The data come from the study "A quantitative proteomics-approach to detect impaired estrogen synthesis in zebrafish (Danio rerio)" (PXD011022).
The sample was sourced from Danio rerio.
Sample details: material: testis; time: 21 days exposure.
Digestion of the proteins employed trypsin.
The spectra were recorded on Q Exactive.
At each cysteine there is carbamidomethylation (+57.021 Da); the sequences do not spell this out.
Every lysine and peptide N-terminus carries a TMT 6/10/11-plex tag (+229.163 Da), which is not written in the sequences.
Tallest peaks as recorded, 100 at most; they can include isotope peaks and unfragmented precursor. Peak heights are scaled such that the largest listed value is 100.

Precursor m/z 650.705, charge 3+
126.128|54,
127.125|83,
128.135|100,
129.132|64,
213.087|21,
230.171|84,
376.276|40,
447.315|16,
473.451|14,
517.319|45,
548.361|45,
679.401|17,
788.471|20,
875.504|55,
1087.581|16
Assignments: 376.276 is y1; 447.315 is y2; 548.361 is y3; 679.401 is y4; 517.319 is b3; 788.471 is b6; 875.504 is b7; 1087.581 is b9; 213.087 is PD internal; 230.171 is tag ion; 126.128 is reporter; 127.125 is reporter; 128.135 is reporter; 129.132 is reporter
Peptide: SVTLTGSPDAIMTAK (prob. 90%)
Elemental formula: C79[13C]8H150N18[15N]2O27S
Calculated monoisotopic mass: 1949.0909 Da
Matched intensity: 98%
Backbone bonds with an ion: 8 of 14
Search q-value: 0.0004
From protein: Far upstream element-binding protein 1 isoform X1 (fubp1, A0AB32TXQ2)
Location: 136-150
Taxon: Danio rerio
Observed mass: 1949.093 Da
Residues whose order the peaks leave open: S1-T3, L4-G6, P8-D9, A10-I11